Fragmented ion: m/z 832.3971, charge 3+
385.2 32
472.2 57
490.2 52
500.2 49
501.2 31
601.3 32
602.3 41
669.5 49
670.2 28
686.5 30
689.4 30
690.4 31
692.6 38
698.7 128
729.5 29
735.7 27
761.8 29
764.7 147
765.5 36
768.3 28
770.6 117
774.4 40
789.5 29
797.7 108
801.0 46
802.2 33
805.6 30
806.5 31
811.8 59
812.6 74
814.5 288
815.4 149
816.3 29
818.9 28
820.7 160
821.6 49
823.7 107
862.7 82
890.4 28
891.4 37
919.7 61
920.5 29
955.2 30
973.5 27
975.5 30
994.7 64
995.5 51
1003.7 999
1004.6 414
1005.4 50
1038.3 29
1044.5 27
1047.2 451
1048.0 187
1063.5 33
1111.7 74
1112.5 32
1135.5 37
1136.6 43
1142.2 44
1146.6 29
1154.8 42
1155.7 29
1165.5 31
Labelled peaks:
- y(7), 774.4
- y(16)²⁺, 862.7
- y(19)²⁺ +PAN, 1003.7
- y(20)²⁺ +S, 1047.2
- y(20)³⁺, 698.7
- y(21)²⁺ +E, 1111.7
- y(22)³⁺ +S, 770.6
- b(5), 490.2
- y(22)-H2O³⁺, 764.7
- b(5)-H2O, 472.2
Best candidate: DASESPANTPFSLSSDDGIVTTKR (highly likely, 90%)
Formula: C104H167N29O42; Intensity explained: 41%; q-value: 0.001

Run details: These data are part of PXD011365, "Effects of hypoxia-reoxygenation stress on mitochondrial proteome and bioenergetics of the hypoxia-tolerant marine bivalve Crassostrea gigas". The sample under study is from Magallana gigas. The sample: material: gill mitochondria; extract: phosphoprotein-enriched mitochondrial proteins. The protease here was trypsin. Fragment masses are of low resolution, good to about 0.5 m/z.